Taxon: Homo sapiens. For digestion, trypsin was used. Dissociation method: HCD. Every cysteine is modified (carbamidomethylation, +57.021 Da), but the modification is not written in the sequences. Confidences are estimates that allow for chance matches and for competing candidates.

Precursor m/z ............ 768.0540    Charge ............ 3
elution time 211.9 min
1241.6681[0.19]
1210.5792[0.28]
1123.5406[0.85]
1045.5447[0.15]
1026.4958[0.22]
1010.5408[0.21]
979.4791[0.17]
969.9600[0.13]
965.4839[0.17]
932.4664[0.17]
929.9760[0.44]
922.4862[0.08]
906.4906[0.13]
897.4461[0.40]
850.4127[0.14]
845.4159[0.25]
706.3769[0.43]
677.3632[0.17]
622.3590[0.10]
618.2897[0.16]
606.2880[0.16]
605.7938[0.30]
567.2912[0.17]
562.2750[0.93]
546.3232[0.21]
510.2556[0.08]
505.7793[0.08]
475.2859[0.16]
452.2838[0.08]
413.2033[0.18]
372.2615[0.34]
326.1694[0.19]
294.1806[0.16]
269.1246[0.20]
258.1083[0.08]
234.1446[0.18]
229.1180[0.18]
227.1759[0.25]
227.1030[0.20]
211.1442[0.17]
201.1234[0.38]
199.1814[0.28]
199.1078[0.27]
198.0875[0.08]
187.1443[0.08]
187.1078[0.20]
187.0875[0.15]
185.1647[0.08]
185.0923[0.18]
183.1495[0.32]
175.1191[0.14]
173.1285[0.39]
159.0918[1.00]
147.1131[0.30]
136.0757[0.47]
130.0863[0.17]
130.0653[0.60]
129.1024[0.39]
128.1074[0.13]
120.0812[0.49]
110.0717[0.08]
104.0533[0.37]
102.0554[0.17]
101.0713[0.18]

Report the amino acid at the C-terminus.
Lysine, K.

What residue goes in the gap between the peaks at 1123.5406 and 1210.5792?
Subtraction gives 87.0386, which matches the residue mass of serine (S) (87.0320).

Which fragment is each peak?
y1 +K: 147.1131
y2 +S: 234.1446
y4 +LQ: 475.2859
y5 +A: 546.3232
y6 +M: 677.3632
y8 +GY: 897.4461
y9 +E: 1026.4958
y10 +P: 1123.5406
y10(2+): 562.2750
y11 +S: 1210.5792
y11(2+): 605.7938
y15(2+): 845.4159
b2 +VT: 201.1234
b9: 906.4906
y1-18: 129.1024
y1-17: 130.0863
a2: 173.1285
int(PI-28): 183.1495
int(SP): 185.0923
int(TP): 199.1078
int(PI): 211.1442
int(PE): 227.1030
int(ID): 229.1180
int(PPV): 294.1806
int(PID): 326.1694
int(PIDS): 413.2033
int(PIDSP): 510.2556
int(PPVWS): 567.2912
imm Q: 101.0713
imm E: 102.0554
imm M: 104.0533
imm Y: 136.0757
imm W: 159.0918

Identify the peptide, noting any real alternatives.
VTPIDSPPVWSPEGYMALQSK
Posterior probability: 0.99

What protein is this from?
Protein PRRC2B (PRRC2B, Q5JSZ5), residues 735 to 755.